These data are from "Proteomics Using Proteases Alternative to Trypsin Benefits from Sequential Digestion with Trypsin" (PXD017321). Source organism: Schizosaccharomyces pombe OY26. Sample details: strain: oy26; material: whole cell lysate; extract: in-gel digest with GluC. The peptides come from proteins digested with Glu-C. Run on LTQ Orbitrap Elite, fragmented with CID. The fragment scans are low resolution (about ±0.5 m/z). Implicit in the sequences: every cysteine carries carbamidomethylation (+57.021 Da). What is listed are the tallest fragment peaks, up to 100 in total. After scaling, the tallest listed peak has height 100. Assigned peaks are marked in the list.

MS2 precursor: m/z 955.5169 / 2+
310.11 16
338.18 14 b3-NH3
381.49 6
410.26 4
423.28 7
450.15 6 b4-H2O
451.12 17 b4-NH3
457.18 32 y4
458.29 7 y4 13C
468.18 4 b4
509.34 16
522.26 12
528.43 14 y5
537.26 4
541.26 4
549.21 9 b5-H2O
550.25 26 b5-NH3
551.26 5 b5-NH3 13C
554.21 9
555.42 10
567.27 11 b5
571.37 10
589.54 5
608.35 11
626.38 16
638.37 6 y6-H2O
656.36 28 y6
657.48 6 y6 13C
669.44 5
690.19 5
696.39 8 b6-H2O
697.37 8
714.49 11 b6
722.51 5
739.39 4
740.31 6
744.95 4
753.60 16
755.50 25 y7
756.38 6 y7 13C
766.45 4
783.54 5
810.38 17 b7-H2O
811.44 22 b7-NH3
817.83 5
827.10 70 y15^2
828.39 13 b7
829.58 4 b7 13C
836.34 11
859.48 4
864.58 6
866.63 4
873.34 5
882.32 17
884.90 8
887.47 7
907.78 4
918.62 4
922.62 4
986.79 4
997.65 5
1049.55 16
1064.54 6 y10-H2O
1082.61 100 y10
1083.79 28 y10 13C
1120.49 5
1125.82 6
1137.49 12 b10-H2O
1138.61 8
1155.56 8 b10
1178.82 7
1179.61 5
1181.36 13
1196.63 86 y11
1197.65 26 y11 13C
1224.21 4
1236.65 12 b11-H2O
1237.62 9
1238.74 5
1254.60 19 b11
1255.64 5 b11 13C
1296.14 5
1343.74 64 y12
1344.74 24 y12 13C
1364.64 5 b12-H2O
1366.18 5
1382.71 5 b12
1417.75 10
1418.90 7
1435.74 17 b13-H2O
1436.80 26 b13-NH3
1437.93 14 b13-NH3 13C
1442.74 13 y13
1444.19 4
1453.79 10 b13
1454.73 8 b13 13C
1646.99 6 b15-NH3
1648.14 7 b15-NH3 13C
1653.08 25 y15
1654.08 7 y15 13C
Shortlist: {"QEPLVFNPTEVKAPLVE": "very strong"}
Calculated monoisotopic mass: 1909.0197 Da | Error: -0.2 ppm | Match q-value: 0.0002 | Residues the ladder does not order: Q1-E2, P3-L4, P8-E10, P14-E17